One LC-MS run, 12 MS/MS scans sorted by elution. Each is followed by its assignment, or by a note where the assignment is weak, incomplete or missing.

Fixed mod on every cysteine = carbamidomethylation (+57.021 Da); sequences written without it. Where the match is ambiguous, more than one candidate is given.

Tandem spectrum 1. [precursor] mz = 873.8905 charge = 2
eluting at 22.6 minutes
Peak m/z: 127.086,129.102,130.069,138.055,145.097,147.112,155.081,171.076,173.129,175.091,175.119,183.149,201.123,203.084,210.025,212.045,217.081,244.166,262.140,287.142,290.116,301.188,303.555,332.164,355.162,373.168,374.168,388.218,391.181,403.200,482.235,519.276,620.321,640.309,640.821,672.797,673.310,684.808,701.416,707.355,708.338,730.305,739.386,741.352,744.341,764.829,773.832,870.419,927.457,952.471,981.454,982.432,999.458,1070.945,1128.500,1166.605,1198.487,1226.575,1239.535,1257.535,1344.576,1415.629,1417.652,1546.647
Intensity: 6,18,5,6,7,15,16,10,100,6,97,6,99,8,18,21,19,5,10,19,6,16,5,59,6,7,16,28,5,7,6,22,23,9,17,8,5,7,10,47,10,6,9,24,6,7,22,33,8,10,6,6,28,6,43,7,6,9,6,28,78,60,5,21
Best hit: SLMASEEEYSTKEDK
Match confidence: 99%
Error: -0.1 ppm
Cleavages seen: 13 of 14
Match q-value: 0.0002
Measured neutral mass: 1745.766 Da
Fragment matches:
y1-18 129.10
y1 147.11
a2 173.13
int(MA-28) 175.09
b2 201.12
int(MA) 203.08
int(SE) 217.08
y2 262.14
int(MAS) 290.12
b3 332.16
y3-18 373.17
y3 391.18
b4 403.20
y4 519.28
y5 620.32
y11^2 672.80
y6 707.36
b7-18 730.31
y13-18^2 764.83
y13^2 773.83
y7 870.42
y8-18 981.45
y8-17 982.43
y8 999.46
y9 1128.50
y10-18 1239.54
y10 1257.54
y11 1344.58
y12 1415.63
y13 1546.65

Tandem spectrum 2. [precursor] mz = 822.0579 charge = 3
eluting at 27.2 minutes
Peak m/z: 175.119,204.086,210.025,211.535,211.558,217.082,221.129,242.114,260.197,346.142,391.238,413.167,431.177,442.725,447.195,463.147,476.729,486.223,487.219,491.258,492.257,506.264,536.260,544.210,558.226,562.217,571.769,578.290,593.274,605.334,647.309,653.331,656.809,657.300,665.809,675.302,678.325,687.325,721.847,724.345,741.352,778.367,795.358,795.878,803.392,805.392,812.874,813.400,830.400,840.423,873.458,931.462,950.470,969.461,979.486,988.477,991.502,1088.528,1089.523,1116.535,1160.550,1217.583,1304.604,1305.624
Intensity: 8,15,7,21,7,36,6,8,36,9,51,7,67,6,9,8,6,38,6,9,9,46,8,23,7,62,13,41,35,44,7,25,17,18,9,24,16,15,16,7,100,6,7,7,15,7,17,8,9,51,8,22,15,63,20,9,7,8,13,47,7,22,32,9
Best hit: RKEEEGTTGTASTFEVYSSTQR
Match confidence: 99%
Error: +0.2 ppm
Cleavages seen: 12 of 21
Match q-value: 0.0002
Source protein: Versican core protein (VCAN, P13611)
Measured neutral mass: 2463.152 Da
Fragment matches:
y1 175.12
b9-17^2 486.22
y4 491.26
b10-18^2 536.26
b11-18^2 571.77
y5 578.29
b13-18^2 665.81
y6 741.35
b15^2 812.87
b7 830.40
y7 840.42
y8 969.46
b9 988.48
b10 1089.52
y9 1116.54
b11 1160.55
y10 1217.58
y11 1304.60

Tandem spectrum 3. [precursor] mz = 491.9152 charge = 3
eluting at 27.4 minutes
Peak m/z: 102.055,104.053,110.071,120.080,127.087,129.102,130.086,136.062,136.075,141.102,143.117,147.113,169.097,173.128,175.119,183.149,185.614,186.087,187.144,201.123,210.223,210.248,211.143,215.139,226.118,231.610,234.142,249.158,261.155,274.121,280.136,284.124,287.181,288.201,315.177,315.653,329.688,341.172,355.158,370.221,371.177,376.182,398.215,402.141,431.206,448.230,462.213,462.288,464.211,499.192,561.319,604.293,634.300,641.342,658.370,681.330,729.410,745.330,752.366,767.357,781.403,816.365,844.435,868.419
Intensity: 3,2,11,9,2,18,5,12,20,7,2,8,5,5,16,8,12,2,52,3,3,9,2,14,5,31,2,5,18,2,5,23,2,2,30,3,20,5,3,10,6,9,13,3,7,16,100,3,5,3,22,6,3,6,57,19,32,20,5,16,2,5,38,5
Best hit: RSAM[Oxidation]PADAPLCLR
Match confidence: 99%
Error: +0.7 ppm
Cleavages seen: 10 of 12
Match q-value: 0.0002
Source protein: Fibromodulin (FMOD, Q06828)
Measured neutral mass: 1472.724 Da
Fragment matches:
imm. M 104.05
int(PA-28) 141.10
int(PA) 169.10
y1 175.12
int(PL-28) 183.15
int(PL) 211.14
b4^2 231.61
int(LC) 274.12
b5^2 280.14
int(PAD) 284.12
a3 287.18
y2 288.20
b3 315.18
b6^2 315.65
y5^2 329.69
int(PADA) 355.16
int(PLC) 371.18
b4-64 398.22
y3-17 431.21
y3 448.23
b4 462.21
y4 561.32
y5-17 641.34
y5 658.37
b7-64 681.33
y6 729.41
b7 745.33
b8-64 752.37
b8 816.37
y7 844.44

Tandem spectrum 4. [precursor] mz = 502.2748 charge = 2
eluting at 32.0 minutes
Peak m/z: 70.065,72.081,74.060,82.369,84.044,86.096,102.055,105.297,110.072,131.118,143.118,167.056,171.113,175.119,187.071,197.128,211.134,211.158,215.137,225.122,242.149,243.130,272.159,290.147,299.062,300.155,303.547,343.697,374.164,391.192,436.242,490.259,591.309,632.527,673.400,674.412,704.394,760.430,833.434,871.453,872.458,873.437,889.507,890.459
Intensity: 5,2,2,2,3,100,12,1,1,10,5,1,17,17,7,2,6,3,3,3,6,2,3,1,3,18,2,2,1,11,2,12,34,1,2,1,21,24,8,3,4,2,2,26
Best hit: LGELTVTDR
Match confidence: 99%
Error: +0.5 ppm
Cleavages seen: 8 of 8
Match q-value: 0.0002
Source protein: Tenascin-X (TNXB, P22105)
Measured neutral mass: 1002.535 Da
Fragment matches:
imm. V 72.08
imm. T 74.06
imm. E-18 84.04
imm. L/I 86.10
imm. E 102.06
a2 143.12
b2 171.11
y1 175.12
int(GE) 187.07
int(LT-18) 197.13
int(LT) 215.14
a3 272.16
y2 290.15
b3 300.16
y6-18^2 343.70
y3-17 374.16
y3 391.19
y4 490.26
y5 591.31
y6 704.39
y7 833.43
y8-17 873.44
y8 890.46

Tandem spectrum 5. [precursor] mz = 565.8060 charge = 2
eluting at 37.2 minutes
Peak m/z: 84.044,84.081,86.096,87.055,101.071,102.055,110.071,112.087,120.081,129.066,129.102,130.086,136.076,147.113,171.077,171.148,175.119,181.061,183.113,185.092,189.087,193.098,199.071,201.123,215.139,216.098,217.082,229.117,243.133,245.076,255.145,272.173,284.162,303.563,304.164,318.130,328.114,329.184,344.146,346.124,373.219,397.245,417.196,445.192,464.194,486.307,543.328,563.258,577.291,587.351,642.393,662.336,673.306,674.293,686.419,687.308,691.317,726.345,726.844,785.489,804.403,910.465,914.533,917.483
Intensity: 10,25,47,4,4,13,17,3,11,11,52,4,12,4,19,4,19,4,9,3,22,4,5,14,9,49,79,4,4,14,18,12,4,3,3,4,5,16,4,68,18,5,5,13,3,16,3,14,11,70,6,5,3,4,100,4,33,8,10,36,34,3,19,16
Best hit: TDEVVTLTPR
Match confidence: 99%
Error: -0.4 ppm
Cleavages seen: 8 of 9
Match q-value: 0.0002
Source protein: Versican core protein (VCAN, P13611)
Measured neutral mass: 1129.597 Da
Fragment matches:
imm. E-18 84.04
imm. L/I 86.10
imm. E 102.06
imm. R-17 112.09
y1 175.12
int(VT-18) 183.11
a2 189.09
b2-18 199.07
int(VT) 201.12
int(TL) 215.14
b2 217.08
int(EV) 229.12
int(DE) 245.08
y2-17 255.15
y2 272.17
a3 318.13
b3-18 328.11
int(DEV) 344.15
b3 346.12
y3 373.22
a4 417.20
b4 445.19
y4 486.31
y5 587.35
y6 686.42
y7 785.49
y8 914.53
Likely also present: TNLLQVCER, 2+, precursor 566.79. Ions: b2 216.10, y2 304.16, b3 329.18, y3 464.19, y4 563.26, y5 691.32, y6 804.40, y7 917.48

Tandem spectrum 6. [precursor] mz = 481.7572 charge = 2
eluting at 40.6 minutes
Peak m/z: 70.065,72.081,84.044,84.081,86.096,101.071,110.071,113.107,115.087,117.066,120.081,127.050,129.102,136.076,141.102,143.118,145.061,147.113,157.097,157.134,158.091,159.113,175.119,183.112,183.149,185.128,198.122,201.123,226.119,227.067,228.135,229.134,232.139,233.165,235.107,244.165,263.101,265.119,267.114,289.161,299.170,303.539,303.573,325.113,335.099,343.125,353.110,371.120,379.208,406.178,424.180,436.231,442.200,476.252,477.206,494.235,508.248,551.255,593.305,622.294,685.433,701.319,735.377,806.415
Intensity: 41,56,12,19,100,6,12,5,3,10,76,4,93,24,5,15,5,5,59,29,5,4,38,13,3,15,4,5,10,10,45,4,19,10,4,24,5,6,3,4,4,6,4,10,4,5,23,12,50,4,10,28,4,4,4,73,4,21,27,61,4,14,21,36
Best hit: GVALADFNR
Match confidence: 99%
Error: +1.8 ppm
Cleavages seen: 7 of 8
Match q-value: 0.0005
Source protein: Cartilage acidic protein 1 (CRTAC1, Q9NQ79)
Measured neutral mass: 961.500 Da
Fragment matches:
imm. V 72.08
imm. L/I 86.10
imm. F 120.08
a2 129.10
b2 157.10
int(AL-28) 157.13
y1-17 158.09
y1 175.12
int(AL) 185.13
b3 228.14
int(DF-28) 235.11
int(DF) 263.10
y2 289.16
y3 436.23
y4 551.26
y5 622.29
y6 735.38
y7 806.42

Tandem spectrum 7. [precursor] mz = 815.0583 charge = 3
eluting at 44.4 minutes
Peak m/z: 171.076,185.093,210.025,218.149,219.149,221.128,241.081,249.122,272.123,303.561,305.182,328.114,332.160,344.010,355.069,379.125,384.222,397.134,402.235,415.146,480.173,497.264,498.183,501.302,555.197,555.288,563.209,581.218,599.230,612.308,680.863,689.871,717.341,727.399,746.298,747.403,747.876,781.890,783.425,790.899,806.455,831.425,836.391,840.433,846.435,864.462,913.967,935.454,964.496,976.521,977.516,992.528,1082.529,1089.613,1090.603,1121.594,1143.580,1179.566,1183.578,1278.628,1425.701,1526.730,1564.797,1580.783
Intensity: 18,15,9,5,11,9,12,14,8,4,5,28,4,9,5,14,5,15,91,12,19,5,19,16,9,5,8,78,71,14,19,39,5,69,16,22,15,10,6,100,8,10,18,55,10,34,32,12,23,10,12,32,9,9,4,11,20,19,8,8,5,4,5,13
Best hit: [Gln->pyro-Glu]-QESSTTFVSDGSLEKHPEVPSAK
Match confidence: 99%
Error: -0.8 ppm
Cleavages seen: 15 of 22
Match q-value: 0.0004
Source protein: Versican core protein (VCAN, P13611)
Measured neutral mass: 2442.153 Da
Fragment matches:
int(PS) 185.09
y2 218.15
int(TF-28) 221.13
b2 241.08
int(TF) 249.12
y3 305.18
b3 328.11
y4-18 384.22
b4-18 397.13
y4 402.24
b4 415.15
b5-18 498.18
y5 501.30
b6-18 599.23
y13-18^2 680.86
y13^2 689.87
y7 727.40
b7-18 746.30
y15-18^2 781.89
y15^2 790.90
y16-18^2 831.43
y16^2 840.43
y8 864.46
y17^2 913.97
y18^2 964.50
y10 1121.59
y15 1580.78

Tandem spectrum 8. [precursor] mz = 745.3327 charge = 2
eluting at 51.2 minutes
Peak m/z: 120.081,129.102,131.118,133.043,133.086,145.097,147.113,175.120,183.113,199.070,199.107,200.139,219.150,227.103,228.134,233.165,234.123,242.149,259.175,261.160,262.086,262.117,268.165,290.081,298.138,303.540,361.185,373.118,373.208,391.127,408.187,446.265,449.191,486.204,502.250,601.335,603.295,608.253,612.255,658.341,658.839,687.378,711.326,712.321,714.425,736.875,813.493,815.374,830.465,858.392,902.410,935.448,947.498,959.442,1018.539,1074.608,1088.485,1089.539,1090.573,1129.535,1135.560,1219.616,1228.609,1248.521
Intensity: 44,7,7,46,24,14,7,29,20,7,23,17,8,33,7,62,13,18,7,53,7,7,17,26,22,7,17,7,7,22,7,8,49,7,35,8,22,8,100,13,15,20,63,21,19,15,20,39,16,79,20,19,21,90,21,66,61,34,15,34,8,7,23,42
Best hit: no reliable match
Measured neutral mass: 1488.651 Da

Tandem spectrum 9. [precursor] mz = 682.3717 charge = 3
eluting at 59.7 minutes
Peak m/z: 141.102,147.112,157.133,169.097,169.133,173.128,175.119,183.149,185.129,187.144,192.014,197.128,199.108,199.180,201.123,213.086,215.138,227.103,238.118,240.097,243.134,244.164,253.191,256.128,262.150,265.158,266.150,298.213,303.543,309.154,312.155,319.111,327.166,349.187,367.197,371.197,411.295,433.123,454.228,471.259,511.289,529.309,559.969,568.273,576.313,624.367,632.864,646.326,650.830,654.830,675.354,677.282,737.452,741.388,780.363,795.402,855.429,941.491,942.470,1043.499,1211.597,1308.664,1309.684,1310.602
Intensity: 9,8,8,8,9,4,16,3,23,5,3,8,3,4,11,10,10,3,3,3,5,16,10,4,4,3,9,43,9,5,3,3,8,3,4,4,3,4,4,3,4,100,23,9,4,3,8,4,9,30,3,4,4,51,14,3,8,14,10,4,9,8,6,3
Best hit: LAILPASAPPATSNPDPAVSR
Match confidence: 99%
Error: -1.0 ppm
Cleavages seen: 12 of 20
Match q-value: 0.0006
Source protein: Inter-alpha-trypsin inhibitor heavy chain H4 (ITIH4, Q14624)
Measured neutral mass: 2044.093 Da
Fragment matches:
int(PA-28) 141.10
a2 157.13
int(PA) 169.10
y1 175.12
b2 185.13
int(PD) 213.09
int(PAS-18) 238.12
int(PAS) 256.13
y2 262.15
y5^2 265.16
int(APP) 266.15
b3 298.21
int(PASA) 327.17
int(PPAT) 367.20
y7^2 371.20
b4 411.30
int(PPATS) 454.23
y5 529.31
int(PPATSN) 568.27
y13^2 654.83
b8 737.45
y7 741.39
y8 855.43
y9 942.47
y10 1043.50
y12 1211.60
y13 1308.66

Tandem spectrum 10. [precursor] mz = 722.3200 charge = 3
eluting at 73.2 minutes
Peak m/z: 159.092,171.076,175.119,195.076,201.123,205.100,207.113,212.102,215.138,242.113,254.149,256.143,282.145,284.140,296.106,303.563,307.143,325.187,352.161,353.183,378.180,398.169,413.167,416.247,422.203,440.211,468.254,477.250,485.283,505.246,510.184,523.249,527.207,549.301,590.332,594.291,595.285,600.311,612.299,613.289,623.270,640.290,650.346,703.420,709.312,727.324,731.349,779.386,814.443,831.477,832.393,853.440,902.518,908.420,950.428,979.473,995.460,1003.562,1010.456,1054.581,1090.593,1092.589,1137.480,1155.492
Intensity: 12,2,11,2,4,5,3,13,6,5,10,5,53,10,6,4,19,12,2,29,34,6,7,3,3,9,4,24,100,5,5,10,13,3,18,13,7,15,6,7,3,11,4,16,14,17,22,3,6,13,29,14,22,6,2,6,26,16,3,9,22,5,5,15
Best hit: NPDAEISPWCYTMDPNVR
Match confidence: 99%
Error: +1.3 ppm
Cleavages seen: 12 of 17
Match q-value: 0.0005
Source protein: Apolipoprotein(a) (LPA, P08519)
Measured neutral mass: 2163.938 Da
Fragment matches:
imm. W 159.09
y1 175.12
b2-17 195.08
int(IS) 201.12
b2 212.10
int(PW-28) 256.14
int(PW) 284.14
b4 398.17
int(PDAE) 413.17
y4-17 468.25
y4 485.28
b5-17 510.18
b5 527.21
y5 600.31
a6 612.30
b6-17 623.27
b6 640.29
b7-18 709.31
b7 727.32
y6 731.35
y7 832.39
y8 995.46
b9 1010.46
y9-18 1137.48
y9 1155.49

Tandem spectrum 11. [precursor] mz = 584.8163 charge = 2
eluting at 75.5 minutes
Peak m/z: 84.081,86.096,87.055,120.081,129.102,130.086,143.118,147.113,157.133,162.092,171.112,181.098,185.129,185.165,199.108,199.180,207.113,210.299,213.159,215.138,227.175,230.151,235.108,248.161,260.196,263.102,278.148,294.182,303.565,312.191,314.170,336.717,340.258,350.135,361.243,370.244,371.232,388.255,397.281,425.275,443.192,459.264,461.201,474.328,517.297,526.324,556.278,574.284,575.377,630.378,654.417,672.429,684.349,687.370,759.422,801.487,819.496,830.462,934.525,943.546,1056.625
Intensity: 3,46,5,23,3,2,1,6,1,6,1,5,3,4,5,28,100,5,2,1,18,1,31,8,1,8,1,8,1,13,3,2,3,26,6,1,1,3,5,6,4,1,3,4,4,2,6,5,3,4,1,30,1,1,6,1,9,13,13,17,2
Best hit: SFDFPTLITK
Match confidence: 99%
Error: +0.4 ppm
Cleavages seen: 8 of 9
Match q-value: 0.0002
Source protein: Versican core protein (VCAN, P13611)
Measured neutral mass: 1167.618 Da
Fragment matches:
imm. K-17 84.08
imm. L/I 86.10
imm. F 120.08
y1-18 129.10
y1-17 130.09
y1 147.11
int(PT-28) 171.11
int(PT-18) 181.10
int(PT) 199.11
a2 207.11
int(TL) 215.14
y2-18 230.15
b2 235.11
y2 248.16
int(FD) 263.10
int(PTL-18) 294.18
int(PTL) 312.19
y6^2 336.72
b3 350.14
y3 361.24
int(PTLI) 425.28
int(DFPT) 461.20
y4 474.33
int(PTLIT) 526.32
y5 575.38
y6-18 654.42
y6 672.43
y7-18 801.49
y7 819.50
y8 934.53
Likely also present: ILLAELEQLK, 2+, precursor 585.36. Ions: b2 227.18, y2 260.20, b3 340.26, y3 388.26, y4 517.30, y5 630.38, y6 759.42, y7 830.46, y8 943.55, y9 1056.63

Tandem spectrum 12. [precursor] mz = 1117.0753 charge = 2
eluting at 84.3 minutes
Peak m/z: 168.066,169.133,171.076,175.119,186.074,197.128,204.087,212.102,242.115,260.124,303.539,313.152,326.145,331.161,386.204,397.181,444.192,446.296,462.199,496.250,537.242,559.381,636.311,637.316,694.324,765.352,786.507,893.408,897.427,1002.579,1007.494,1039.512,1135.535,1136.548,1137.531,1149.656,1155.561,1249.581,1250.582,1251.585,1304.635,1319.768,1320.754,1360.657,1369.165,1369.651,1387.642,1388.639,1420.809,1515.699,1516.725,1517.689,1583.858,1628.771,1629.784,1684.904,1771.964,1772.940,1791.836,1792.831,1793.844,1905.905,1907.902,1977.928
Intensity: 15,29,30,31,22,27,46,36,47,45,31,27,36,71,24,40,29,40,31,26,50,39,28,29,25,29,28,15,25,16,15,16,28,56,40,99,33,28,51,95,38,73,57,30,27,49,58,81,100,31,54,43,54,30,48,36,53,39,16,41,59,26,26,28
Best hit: STAAMSTYTGIFTDQVLSVLK
Match confidence: 99%
Error: +0.6 ppm
Cleavages seen: 12 of 20
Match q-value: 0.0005
Source protein: Apolipoprotein C-II (APOC2, P02655)
Measured neutral mass: 2232.136 Da
Fragment matches:
b2-18 171.08
b3-18 242.12
b3 260.12
b4-18 313.15
b4 331.16
b5-18 444.19
y4 446.30
b5 462.20
y5 559.38
y7 786.51
y9 1002.58
y10 1149.66
y12 1319.77
y13 1420.81
y14 1583.86
y15 1684.90
y16 1771.96

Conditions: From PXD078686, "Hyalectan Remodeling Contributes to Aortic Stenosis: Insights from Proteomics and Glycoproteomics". Taxon: Homo sapiens. The sample: material: aortic valve leaflet; extract: 4 M guanidine hydrochloride extract (core matrisome), deglycosylated. Enzyme: trypsin. Instrument and fragmentation method: Q Exactive HF, HCD.